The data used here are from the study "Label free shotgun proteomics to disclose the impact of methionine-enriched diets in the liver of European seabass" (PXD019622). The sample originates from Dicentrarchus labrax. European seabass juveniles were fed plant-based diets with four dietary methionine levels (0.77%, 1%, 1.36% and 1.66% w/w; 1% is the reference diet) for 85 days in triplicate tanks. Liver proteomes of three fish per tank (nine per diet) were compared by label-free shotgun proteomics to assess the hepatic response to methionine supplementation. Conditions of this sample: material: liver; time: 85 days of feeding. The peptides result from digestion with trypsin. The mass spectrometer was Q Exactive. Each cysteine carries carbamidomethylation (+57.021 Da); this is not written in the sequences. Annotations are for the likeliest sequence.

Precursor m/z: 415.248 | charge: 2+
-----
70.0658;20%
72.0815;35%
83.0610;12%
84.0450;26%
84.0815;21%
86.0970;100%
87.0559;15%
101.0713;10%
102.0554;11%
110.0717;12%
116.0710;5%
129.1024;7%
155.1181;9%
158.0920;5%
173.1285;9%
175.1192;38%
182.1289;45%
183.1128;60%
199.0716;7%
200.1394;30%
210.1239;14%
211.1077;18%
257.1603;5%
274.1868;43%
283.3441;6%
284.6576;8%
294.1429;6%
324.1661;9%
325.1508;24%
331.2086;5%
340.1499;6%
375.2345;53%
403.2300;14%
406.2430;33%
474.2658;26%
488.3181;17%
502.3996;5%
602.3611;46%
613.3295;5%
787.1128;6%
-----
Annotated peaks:
72.08  imm(V)
84.05  imm(Q-NH3)
86.10  imm(L/I)
87.06  imm(N)
101.07  a1
158.09  y1-NH3
175.12  y1
200.14  a2
210.12  b2-H2O
211.11  b2-NH3
257.16  y2-NH3
274.19  y2
324.17  b3-H2O
325.15  b3-NH3
375.23  y3
406.24  precursor-H2O^2
488.32  y4
602.36  y5
Possible sequences:
1. QVNITVR [almost certain, 99%]
Molecular formula: C35H64N12O11
Monoisotopic mass: 828.4818 Da
Explained intensity: 63%
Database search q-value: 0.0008
Protein match: Very-long-chain (3R)-3-hydroxyacyl-CoA dehydratase (hacd3, A0A8P4KB44)
Precursor neutral mass: 828.481 Da
Residues whose order the peaks leave open: Q1-V2